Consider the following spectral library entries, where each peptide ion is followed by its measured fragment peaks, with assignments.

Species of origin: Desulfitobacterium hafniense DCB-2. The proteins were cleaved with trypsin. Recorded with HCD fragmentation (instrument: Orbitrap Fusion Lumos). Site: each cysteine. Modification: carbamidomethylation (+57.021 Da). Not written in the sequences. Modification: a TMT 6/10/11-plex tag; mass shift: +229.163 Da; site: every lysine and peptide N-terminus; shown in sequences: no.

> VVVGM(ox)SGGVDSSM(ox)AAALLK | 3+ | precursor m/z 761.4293
100.461 (4)
100.506 (4)
100.508 (5)
108.254 (4)
110.036 (4)
110.072 (20)
113.185 (4)
119.589 (4)
120.082 (10)
136.482 (4)
139.899 (4)
144.693 (4)
144.893 (5)
157.098 (6)
161.129 (6)
172.402 (5)
173.008 (5)
178.248 (14)
178.254 (100)
184.133 (5)
214.726 (6)
222.323 (6)
229.801 (6)
230.172 (48) tag ion
233.531 (6)
242.253 (6)
254.080 (6)
270.128 (6)
307.094 (6)
329.241 (10) b1
332.914 (6)
351.251 (6)
359.707 (7)
362.833 (6)
376.280 (55) y1
380.963 (6)
428.311 (12) b2
429.247 (11)
438.247 (8)
477.329 (8)
489.365 (28) y2
527.381 (17) b3
565.469 (6)
584.403 (13) b4
602.450 (18) y3
673.487 (21) y4
731.442 (14) b5
744.525 (11) y5
815.563 (11) y6
818.474 (8) b6
868.516 (9) b8-CH4SO
932.516 (20) b8
951.647 (6)
967.586 (7) b9-CH4SO
1031.582 (15) b9
1082.617 (12) b10-CH4SO
Reliability: confident, 99%

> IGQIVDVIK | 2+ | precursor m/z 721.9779
169.062 (1)
175.158 (3)
176.161 (8)
178.252 (9)
186.089 (7) int(GQ)
188.161 (10)
215.104 (2) int(VD)
218.152 (2)
229.169 (2)
229.188 (1)
230.172 (100) tag ion
254.152 (2)
299.174 (7) int(GQI)
314.173 (2) int(VDV)
315.262 (30) a1
328.189 (3) int(IVD)
331.237 (2)
331.257 (1)
343.257 (31) b1
376.279 (47) y1
398.243 (2) int(GQIV)
400.279 (18) b2
417.306 (5)
427.259 (2) int(IVDV)
489.364 (27) y2
499.348 (1)
500.344 (19) a3
513.271 (5)
528.339 (56) b3
588.433 (45) y3
612.340 (3)
613.428 (16) a4
641.424 (32) b4
685.447 (1) y4-H2O
686.435 (2) y4-NH3
698.391 (2)
703.461 (26) y4
712.498 (4) a5
712.971 (4) prec-H2O^2
713.463 (5) prec-NH3^2
740.493 (16) b5
757.519 (1)
783.535 (3)
802.530 (25) y5
838.494 (3) b6-NH3
855.521 (84) b6
915.615 (14) y6
926.595 (5) a7
942.569 (2)
954.590 (34) b7
1026.650 (2) y7-NH3
1039.682 (2) a8
1043.676 (4) y7
1067.675 (19) b8
1085.686 (4)
1100.697 (33) y8
1126.692 (1)
1213.781 (13)
1266.809 (2)
1267.798 (6)
1284.819 (45)
1285.818 (50)
1285.936 (1)
1288.826 (5)
Reliability: confident, 99%